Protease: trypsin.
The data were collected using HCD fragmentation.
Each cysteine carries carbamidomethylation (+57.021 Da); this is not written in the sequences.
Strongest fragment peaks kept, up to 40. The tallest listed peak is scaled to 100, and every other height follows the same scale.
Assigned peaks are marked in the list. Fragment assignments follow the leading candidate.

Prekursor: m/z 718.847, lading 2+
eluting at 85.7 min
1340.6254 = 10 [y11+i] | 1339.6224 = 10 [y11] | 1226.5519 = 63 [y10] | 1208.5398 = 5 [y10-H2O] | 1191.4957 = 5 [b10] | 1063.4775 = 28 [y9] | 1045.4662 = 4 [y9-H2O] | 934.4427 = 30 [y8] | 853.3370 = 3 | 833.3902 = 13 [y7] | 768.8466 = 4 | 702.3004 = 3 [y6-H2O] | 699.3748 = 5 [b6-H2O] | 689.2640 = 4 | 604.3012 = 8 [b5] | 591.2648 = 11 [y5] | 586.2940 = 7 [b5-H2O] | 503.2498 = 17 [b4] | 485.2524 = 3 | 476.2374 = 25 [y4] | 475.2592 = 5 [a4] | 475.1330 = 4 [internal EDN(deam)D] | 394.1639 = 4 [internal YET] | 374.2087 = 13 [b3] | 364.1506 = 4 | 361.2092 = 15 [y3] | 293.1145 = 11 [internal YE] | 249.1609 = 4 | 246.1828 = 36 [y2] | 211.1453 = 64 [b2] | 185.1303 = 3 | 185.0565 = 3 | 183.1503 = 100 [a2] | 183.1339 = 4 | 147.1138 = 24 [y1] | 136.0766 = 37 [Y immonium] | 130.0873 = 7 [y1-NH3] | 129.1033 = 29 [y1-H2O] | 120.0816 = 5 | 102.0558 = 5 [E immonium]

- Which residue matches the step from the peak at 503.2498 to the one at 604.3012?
  The distance between the peaks is 101.0514, which fits the residue mass of threonine (T), 101.0477.

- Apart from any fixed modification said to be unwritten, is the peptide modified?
  Yes, modified as follows: deamidation on N9.

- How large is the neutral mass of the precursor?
  1435.679 Da, obtained as 2 × (m/z − 1.00728).

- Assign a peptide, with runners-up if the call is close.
  PLYETIEDN(deam)DVK
Conf.: confident

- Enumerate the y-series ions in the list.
  y1, y2, y3, y4, y5, y7, y8, y9, y10 and y11.